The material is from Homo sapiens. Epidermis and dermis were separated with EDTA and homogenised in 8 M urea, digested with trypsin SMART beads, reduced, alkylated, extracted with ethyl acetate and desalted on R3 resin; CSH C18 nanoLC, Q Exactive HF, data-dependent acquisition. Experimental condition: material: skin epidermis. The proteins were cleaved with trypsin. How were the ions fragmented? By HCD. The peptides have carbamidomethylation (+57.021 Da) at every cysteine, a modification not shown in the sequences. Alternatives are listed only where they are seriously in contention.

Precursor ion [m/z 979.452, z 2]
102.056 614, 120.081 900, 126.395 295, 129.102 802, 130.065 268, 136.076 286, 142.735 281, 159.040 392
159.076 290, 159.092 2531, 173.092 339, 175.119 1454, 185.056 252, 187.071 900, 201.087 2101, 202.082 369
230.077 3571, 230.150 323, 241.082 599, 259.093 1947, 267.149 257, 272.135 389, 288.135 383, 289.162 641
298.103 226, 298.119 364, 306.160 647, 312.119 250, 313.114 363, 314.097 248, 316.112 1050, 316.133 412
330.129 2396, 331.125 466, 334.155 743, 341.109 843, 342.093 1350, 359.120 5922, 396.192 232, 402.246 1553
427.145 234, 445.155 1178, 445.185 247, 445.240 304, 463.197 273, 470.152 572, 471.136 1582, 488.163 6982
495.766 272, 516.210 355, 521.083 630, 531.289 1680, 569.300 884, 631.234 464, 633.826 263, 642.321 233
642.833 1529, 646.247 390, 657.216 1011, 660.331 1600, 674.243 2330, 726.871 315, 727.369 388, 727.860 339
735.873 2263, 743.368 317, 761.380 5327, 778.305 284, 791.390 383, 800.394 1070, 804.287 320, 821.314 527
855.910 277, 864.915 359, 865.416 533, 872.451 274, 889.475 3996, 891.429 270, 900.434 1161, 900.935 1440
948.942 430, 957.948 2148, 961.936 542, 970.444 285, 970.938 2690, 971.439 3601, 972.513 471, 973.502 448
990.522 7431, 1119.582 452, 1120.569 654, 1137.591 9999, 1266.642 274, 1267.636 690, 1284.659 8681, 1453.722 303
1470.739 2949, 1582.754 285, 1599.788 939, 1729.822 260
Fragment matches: 175.119 [y1 +R] | 289.162 [y2 +N] | 402.246 [y3 +L] | 531.289 [y4 +E] | 660.331 [y5 +E] | 761.380 [y6 +T] | 889.475 [y7 +K] | 445.240 [y7++] | 990.522 [y8 +T] | 495.766 [y8++] | 1137.591 [y9 +F] | 569.300 [y9++] | 1284.659 [y10 +F] | 642.833 [y10++] | 1470.739 [y11 +W] | 735.873 [y11++] | 1599.788 [y12 +E] | 800.394 [y12++] | 864.915 [y13++ +E] | 900.434 [y14++ +A] | 159.040 [b1 +(carb)-D] | 230.077 [b2 +A] | 359.120 [b3 +E] | 488.163 [b4 +E] | 674.243 [b5 +W] | 821.314 [b6 +F] | 272.135 [y2-NH3] | 642.321 [y5-H2O] | 743.368 [y6-H2O] | 872.451 [y7-NH3] | 972.513 [y8-H2O] | 973.502 [y8-NH3] | 1119.582 [y9-H2O] | 1120.569 [y9-NH3] | 1266.642 [y10-H2O] | 1267.636 [y10-NH3] | 633.826 [y10-H2O++] | 1453.722 [y11-NH3] | 726.871 [y11-H2O++] | 1582.754 [y12-NH3] | 791.390 [y12-H2O++] | 855.910 [y13-H2O++] | 891.429 [y14-H2O++] | 341.109 [b3-H2O] | 470.152 [b4-H2O] | 202.082 [a2] | 331.125 [a3] | 646.247 [a5] | 970.444 [p-H2O++] | 970.938 [p-NH3++] | 173.092 [int AE-CO] | 201.087 [int AE] | 230.150 [int TK] | 241.082 [int EE-H2O] | 259.093 [int EE] | 306.160 [int WF-CO] | 312.119 [int AEE-H2O] | 330.129 [int AEE] | 334.155 [int WF] | 396.192 [int FFT] | 445.185 [int EWF-H2O] | 463.197 [int EWF] | 516.210 [int AEEW] | 102.056 [imm(E)] | 120.081 [imm(F)] | 159.092 [imm(W)] | 727.369 [y11-H2O++ isotope] | 865.416 [y13++ isotope] | 900.935 [y14++ isotope] | 971.439 [p-NH3++ isotope]
Match: (carb)-DAEEWFFTKTEELNR
How sure: 85%
Other contenders: something unlisted (15%)
Mods: carbamylation on the N-terminus | Explained intensity: 86% | Organism: Homo sapiens | Residues the ladder does not order: none